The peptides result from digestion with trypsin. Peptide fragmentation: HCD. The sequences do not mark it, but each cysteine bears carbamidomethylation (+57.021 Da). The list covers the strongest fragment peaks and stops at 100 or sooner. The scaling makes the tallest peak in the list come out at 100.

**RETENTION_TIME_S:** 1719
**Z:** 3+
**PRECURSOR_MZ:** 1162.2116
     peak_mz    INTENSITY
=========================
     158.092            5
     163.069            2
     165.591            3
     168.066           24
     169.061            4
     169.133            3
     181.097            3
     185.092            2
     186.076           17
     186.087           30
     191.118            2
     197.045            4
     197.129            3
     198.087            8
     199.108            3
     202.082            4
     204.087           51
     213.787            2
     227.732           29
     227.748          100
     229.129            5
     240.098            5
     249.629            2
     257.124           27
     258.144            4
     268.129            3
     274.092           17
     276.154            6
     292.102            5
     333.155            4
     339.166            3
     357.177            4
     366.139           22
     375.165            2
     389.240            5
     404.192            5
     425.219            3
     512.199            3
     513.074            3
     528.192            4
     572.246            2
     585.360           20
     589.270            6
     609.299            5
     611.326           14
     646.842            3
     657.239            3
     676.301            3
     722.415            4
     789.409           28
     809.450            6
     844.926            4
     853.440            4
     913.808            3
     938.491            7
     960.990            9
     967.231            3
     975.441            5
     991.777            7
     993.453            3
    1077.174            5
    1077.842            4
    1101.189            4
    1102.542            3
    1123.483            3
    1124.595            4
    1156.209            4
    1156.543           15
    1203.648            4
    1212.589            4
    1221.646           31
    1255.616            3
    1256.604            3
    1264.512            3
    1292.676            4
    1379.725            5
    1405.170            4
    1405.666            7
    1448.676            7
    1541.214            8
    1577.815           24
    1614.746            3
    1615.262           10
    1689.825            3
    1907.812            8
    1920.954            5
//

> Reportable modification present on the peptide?
No, none.

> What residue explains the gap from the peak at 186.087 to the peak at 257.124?
The separation is 71.037, consistent with alanine (A) at residue mass 71.037.

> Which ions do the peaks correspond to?
276.15 y2
389.24 y3
585.36 y5
722.42 y6
809.45 y7
938.49 y8
1124.60 y10
1221.65 y11
611.33 y11^2+
1292.68 y12
646.84 y12^2+
1379.73 y13
1577.82 y15
789.41 y15^2+
853.44 y16^2+
1920.95 y19
960.99 y19^2+
1255.62 y25^2+
1405.17 y29^2+
1448.68 y30^2+
1541.21 y32^2+
1614.75 y33^2+
186.09 b2
257.12 b3
404.19 b4
589.27 b6
676.30 b7
975.44 b11
1264.51 b14
1907.81 b21
258.14 y2-18
1203.65 y11-18
844.93 y16-17^2+
1102.54 y22-17^2+
169.06 b2-17
240.10 b3-17
572.25 b6-17
158.09 a2
229.13 a3
1156.21 prec-18^3+
1156.54 prec-17^3+
169.13 PV-28 internal
181.10 PT-18 internal
185.09 PS internal
197.13 PV internal
199.11 PT internal
202.08 NS internal
333.16 FGQ internal
357.18 PTSA internal
1405.67 y29^2+ 13C

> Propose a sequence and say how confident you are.
NAAFGQSGGANSDSNSVGSAQPTSAPSVESHPVLEK (prob. 99%)

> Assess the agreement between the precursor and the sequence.
Using the theoretical m/z of 1162.2119, one obtains an error of -0.3 ppm.

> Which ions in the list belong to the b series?
b2, b3, b4, b6, b7, b11, b14 and b21.